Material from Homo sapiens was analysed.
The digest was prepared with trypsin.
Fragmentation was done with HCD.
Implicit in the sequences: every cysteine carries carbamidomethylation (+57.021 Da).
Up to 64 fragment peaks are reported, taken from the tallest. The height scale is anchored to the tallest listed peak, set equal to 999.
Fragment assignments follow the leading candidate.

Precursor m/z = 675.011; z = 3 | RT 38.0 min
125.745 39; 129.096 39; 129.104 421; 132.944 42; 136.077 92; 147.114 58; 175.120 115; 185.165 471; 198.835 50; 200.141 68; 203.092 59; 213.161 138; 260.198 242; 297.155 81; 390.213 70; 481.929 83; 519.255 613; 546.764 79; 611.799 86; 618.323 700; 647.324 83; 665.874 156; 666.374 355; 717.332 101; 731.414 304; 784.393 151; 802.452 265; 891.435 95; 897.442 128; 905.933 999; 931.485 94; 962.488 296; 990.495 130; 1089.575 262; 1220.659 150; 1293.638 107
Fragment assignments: [(175.120, "y1 +R"), (390.213, "y3 +TN"), (519.255, "y4 +E"), (618.323, "y5 +V"), (731.414, "y6 +L"), (802.452, "y7 +A"), (931.485, "y8 +E"), (784.393, "y13^2+"), (905.933, "y15^2+ +NE"), (962.488, "y16^2+ +L"), (213.161, "b2 +VL"), (546.764, "b9^2+"), (185.165, "a2"), (136.077, "Y immonium")]
Call: VLNETRSQ[Deamidated]YEALVETNR
Estimated confidence: 90%
Close rivals: VLN[Deamidated]ETRSQYEALVETNR - 5%
Elemental formula: C85H139N25O32 | Calculated monoisotopic mass: 2022.0018 Da | Matched intensity: 61% | Backbone bonds with an ion: 10 of 16 | Neutral mass: 2022.011 Da